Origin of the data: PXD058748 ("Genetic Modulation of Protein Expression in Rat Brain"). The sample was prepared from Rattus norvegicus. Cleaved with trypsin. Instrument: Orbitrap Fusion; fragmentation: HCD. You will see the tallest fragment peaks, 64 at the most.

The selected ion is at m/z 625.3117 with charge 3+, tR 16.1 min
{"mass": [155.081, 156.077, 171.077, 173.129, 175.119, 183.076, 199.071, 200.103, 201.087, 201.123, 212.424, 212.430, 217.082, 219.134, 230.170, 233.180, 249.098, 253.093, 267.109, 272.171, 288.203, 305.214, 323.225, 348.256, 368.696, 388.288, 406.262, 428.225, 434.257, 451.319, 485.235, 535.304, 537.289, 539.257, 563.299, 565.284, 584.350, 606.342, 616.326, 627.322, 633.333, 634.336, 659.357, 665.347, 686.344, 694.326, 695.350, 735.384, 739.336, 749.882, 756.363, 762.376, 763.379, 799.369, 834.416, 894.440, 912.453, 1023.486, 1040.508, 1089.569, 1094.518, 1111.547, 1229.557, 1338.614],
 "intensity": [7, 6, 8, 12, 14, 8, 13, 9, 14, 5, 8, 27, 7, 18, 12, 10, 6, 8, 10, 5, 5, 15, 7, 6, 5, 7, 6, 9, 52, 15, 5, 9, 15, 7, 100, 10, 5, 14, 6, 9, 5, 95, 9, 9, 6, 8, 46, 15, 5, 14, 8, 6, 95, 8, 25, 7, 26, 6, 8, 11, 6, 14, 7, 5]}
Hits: {"[+304.2071]-EEAEAQGVRDHESL": "confident, 99%"}
Theoretical neutral mass: 1872.9138 Da
Explained intensity: 71%
Cleavages seen: 9 of 13
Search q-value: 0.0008
What each peak is: b2+ 563.30, b4+ 763.38, b3+ 634.34, b1+ 434.26, b10++ 695.35, y8+ 912.45, b5+ 834.42, y2+ 219.13, cleaved tag 305.21, a4+ 735.38, y10+ 1111.55, int EA 201.09, a3+ 606.34, int ES-H2O 199.07, int HE 267.11, a2+ 535.30, int AQ 200.10, int GVRD 428.23, y6+ 756.36, int EA-H2O 183.08, int DH 253.09, y9+ 1040.51, int ES 217.08, y8-H2O+ 894.44, int HE-H2O 249.10, a1+ 406.26, b10-H2O++ 686.34, y10-NH3+ 1094.52, y9-NH3+ 1023.49, b3-H2O+ 616.33, y2-H2O+ 201.12, y6-NH3+ 739.34, y4+ 485.24